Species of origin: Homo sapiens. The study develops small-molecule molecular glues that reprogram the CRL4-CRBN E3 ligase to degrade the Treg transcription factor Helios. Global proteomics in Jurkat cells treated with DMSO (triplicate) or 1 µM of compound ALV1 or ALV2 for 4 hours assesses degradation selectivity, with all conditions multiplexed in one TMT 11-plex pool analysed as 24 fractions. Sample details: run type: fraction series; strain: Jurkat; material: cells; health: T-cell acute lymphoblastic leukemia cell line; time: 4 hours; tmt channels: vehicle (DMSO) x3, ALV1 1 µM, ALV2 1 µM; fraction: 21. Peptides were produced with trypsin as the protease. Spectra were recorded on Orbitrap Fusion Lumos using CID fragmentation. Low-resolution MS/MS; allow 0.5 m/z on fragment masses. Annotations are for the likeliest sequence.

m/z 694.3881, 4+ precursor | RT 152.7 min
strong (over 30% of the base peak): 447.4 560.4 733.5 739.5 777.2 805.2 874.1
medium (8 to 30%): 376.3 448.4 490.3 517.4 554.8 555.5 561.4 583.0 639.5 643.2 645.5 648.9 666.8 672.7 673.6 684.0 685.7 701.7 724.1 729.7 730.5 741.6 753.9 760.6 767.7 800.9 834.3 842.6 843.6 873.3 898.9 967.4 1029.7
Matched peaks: 376.3 is y1 +K[+229.1629]; 447.4 is y2 +A; 560.4 is y3 +I; 673.6 is y4 +L; 760.6 is y5 +S; 1029.7 is y8 +PTA; 834.3 is y13^2; 898.9 is y14^2 +E; 967.4 is y15^2 +H; 517.4 is b3 +[+229.1629]-DGN[+0.9840]; 842.6 is b6 +VLL; 490.3 is b7^2 +H; 554.8 is b8^2 +E; 805.2 is b12^2; 739.5 is b18^3; 777.2 is b19^3 +I; 448.4 is y2 13C; 561.4 is y3 13C; 843.6 is b6 13C
Peptide matches: {"[+229.1629]-DGN[+0.9840]VLLHEMQIQHPTASLIAK[+229.1629]": 0.95}
Elemental formula: C117[13C]8H206N30[15N]2O36S; Calculated monoisotopic mass: 2773.5202 Da; Matched intensity: 50%; Source protein: T-complex protein 1 subunit zeta (CCT6A, P40227); Taxon: Homo sapiens; Order not fixed by the main ion series: D1-N3, V4-L6, M9-Q12, P14-A16